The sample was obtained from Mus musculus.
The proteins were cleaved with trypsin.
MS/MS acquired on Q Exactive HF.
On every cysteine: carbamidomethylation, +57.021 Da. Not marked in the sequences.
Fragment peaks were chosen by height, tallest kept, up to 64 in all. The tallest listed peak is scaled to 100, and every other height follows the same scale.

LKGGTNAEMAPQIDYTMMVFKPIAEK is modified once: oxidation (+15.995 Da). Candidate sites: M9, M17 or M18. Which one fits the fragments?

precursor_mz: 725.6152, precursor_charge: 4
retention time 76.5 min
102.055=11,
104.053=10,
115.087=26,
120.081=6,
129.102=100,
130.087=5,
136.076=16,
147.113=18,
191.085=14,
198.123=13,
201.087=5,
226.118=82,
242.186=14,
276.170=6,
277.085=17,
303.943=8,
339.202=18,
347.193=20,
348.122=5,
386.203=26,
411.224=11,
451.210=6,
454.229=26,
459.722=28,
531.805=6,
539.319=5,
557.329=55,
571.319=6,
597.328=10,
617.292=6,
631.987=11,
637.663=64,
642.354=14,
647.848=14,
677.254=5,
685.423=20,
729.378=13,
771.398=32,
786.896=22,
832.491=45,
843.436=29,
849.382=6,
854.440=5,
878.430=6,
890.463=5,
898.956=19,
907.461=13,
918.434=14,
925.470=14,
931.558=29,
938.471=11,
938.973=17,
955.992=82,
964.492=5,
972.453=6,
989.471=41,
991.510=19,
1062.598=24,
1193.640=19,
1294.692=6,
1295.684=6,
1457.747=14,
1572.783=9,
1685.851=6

There is a fit between y16+++ at 637.663, y16++ at 955.992 and b10+ at 989.471 and M9, and none between y16+++ at 637.663, y16++ at 955.992 and b10+ at 989.471 and M17. Ion(s) y16+++ at 637.663, y16++ at 955.992 and b10+ at 989.471: match for M9, no match for M18. LKGGTNAEM(+15.99)APQIDYTMMVFKPIAEK, modified at M9.

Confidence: 0.99
Assigned peaks: 102.055 Imm-E, 104.053 Imm-M, 120.081 Imm-F, 129.102 y1-H2O+, 130.087 y1-NH3+, 136.076 Imm-Y, 147.113 y1+, 198.123 internal-PQ-CO, 201.087 internal-AE, 226.118 internal-PQ, 242.186 b2+, 276.170 internal-FK, 277.085 internal-EM(+15.99), 339.202 b4-NH3+, 347.193 y3+, 348.122 internal-AEM(+15.99), 386.203 b8++, 411.224 internal-PIAE, 451.210 b9-NH3++, 454.229 internal-PQID, 459.722 b9++, 531.805 y9++, 539.319 y5-H2O+, 557.329 y5+, 571.319 b6+, 597.328 y10++, 617.292 internal-PQIDY, 637.663 y16+++, 642.354 b7+, 647.848 y11++, 685.423 y6+, 729.378 y12++, 771.398 b8+, 786.896 y13++, 832.491 y7+, 843.436 y14++, 854.440 b9-CH4SO+, 898.956 y15-NH3++, 907.461 y15++, 918.434 b9+, 925.470 b10-CH4SO+, 931.558 y8+, 955.992 y16++, 972.453 b10-NH3+, 989.471 b10+, 991.510 y17++, 1062.598 y9+, 1193.640 y10+, 1294.692 y11+, 1457.747 y12+, 1572.783 y13+, 1685.851 y14+